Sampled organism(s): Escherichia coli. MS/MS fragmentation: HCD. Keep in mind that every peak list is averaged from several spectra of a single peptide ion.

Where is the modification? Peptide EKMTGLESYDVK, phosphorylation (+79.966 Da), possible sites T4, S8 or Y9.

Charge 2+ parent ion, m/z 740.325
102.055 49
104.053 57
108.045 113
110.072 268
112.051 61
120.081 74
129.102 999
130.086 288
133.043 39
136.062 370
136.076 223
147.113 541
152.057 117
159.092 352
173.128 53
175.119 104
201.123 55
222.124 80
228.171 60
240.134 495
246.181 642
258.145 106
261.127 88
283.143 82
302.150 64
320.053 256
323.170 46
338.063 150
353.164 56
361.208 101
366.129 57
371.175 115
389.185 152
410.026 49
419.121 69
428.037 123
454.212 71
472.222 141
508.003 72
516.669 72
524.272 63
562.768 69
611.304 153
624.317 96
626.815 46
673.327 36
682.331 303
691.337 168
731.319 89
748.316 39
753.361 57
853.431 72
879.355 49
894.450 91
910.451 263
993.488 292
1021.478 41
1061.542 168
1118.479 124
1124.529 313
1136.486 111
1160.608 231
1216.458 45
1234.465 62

There is a fit between y5 at 611.304, y7 at 853.431 and y8 at 910.451 and T4, and none between y5 at 611.304, y7 at 853.431 and y8 at 910.451 and S8. Agreement with y5 at 611.304, y7 at 853.431 and y8 at 910.451 is found for T4 but not for Y9. The modification is assigned to T4: EKMT[+79.9663]GLESYDVK.

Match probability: 99%
Peak labels: 102.055 (a1), 104.053 (immonium M), 129.102 (y1-18), 130.086 (y1-17), 136.076 (immonium Y), 147.113 (y1), 228.171 (y2-18), 240.134 (b2-18), 246.181 (y2), 258.145 (b2), 361.208 (y3), 366.129 (internal-SYD), 371.175 (b3-18), 389.185 (b3), 472.222 (b4-98), 524.272 (y4), 562.768 (y10-98^2), 611.304 (y5), 626.815 (y11-98^2), 691.337 (prec-98^2), 731.319 (prec-18^2), 853.431 (y7), 910.451 (y8), 993.488 (y9-98), 1124.529 (y10-98), 1136.486 (b10-98), 1216.458 (b10-18), 1234.465 (b10)